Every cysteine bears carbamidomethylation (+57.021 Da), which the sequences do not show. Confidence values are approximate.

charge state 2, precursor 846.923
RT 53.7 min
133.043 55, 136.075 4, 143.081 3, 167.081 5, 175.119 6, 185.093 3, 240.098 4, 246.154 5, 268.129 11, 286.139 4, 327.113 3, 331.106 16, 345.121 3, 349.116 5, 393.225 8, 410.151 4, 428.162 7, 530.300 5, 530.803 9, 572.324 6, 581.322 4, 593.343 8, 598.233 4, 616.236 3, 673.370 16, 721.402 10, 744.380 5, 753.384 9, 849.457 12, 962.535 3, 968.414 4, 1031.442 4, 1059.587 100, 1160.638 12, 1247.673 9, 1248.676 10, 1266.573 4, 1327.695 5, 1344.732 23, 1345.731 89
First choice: TSCPSTPLQQSLFAR 99%
Modifications: only the fixed ones | Calculated mass: 1691.8301 Da | Intensity explained: 67% | Cleavages seen: 11 of 14 | Protein match: RNA helicase (SMACR_09221, A0A8S8ZEX8) | Residues: 613-627 | Organism: Sordaria macrospora | Residues whose order the peaks leave open: T1-C3, S11-L12
What each peak is:
y9: 1059.587
imm. C(cam): 133.043
y12: 1344.732
b3-H2O: 331.106
y7: 849.457
y10: 1160.638
internal PST-H2O: 268.129
y11 iso1: 1248.676
y6: 721.402
y11: 1247.673
y3: 393.225
y5: 593.343
b4-H2O: 428.162
y1: 175.119
b3: 349.116
y2: 246.154
y9++: 530.300
y12-NH3: 1327.695
y13-NH3++: 744.380
internal PS-H2O: 167.081
internal PST: 286.139
internal PS: 185.093
internal SCP-H2O: 327.113
b6-H2O: 616.236
y8: 962.535
internal SCP: 345.121

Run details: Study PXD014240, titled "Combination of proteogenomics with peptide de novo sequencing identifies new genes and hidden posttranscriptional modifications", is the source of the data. Sample organism: Sordaria macrospora. The sample: strain: R19027 (wild type); genotype: wild type; genome: PRJNA391581; material: mycelium; time: 7 days; medium: BMM liquid medium; method: trypsin digestion, pH 8. Cleaved with trypsin.